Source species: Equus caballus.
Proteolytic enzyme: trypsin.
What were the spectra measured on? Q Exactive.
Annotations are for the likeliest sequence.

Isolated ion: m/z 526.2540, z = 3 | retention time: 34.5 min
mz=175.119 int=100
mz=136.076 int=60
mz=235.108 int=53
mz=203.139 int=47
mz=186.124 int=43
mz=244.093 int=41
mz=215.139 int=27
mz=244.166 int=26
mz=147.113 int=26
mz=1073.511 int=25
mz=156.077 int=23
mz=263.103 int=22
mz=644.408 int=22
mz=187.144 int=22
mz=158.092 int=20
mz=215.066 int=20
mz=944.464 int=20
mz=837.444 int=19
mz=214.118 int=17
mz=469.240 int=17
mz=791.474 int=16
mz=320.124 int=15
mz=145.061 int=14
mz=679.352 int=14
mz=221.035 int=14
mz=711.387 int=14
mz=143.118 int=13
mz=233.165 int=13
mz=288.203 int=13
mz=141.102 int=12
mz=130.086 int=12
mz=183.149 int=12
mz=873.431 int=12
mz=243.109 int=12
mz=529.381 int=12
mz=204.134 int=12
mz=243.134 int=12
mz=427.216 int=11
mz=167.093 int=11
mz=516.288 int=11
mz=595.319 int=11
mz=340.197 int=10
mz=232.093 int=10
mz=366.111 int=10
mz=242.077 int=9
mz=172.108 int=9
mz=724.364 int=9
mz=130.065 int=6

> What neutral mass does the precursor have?
1575.740 Da [(m/z − 1.00728) × 3].

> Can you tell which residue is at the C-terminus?
R = arginine.

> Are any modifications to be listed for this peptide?
Yes: carbamidomethylation on H8.

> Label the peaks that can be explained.
136.076 is imm. Y; 158.092 is y1-17; 175.119 is y1; 244.093 is b3; 288.203 is y2; 320.124 is internal GDF; 516.288 is y4; 679.352 is y5; 873.431 is y6; 944.464 is y7; 1073.511 is y8

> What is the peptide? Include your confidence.
AGDFLEAH[Carbamidomethyl]YNNLR
Certainty: 0.90
Next best: n/a